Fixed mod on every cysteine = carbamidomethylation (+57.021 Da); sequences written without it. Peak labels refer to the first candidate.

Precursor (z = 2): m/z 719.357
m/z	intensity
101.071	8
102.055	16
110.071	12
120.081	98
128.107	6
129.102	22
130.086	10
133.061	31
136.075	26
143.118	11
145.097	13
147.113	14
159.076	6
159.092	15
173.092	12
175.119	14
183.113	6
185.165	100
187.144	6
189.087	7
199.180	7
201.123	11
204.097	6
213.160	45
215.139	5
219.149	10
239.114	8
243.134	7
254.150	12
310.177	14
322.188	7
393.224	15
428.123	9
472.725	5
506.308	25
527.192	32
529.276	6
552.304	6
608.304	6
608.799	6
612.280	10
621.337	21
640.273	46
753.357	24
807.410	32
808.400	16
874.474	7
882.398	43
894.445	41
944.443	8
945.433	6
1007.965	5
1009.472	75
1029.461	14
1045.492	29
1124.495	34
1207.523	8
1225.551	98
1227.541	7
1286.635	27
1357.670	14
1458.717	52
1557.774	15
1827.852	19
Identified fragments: 175.119 [y1], 322.188 [y2], 393.224 [y3], 506.308 [y4], 621.337 [y5], 807.410 [y6], 894.445 [y7], 1009.472 [y8], 1124.495 [y9], 1225.551 [y10], 213.160 [b2], 1045.492 [b9], 1207.523 [y10-H2O], 185.165 [a2], 183.113 [int. VT-H2O], 201.123 [int. VT], 120.081 [F immonium], 159.092 [W immonium]
Leading candidate: LVTDN(deam)SWDIAFR
Estimated probability: 0.99
Theoretical neutral mass: 1436.6936 Da
Intensity explained: 51%
Bonds covered: 10 of 11
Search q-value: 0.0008
Protein's organism: Flavobacterium johnsoniae
Neutral mass: 1436.699 Da
Residues whose order the peaks leave open: L1-V2

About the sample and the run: Sample source (organism): Flavobacterium johnsoniae. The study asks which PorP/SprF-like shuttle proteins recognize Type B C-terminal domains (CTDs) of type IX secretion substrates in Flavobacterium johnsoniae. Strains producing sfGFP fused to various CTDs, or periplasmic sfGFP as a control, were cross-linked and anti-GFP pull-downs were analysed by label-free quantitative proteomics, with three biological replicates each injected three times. Conditions of this sample: strain: CJ1827 (streptomycin-resistant derivative of ATCC 17061); material: cell lysate; medium: Casitone Yeast Extract (CYE); extract: anti-GFP co-immunoprecipitation after DSSO cross-linking. Protein digestion was performed with trypsin. Note that the instrument was Q Exactive Plus. These are deconvoluted peaks, so an ion of higher charge, the precursor included, can appear at its 1+ m/z.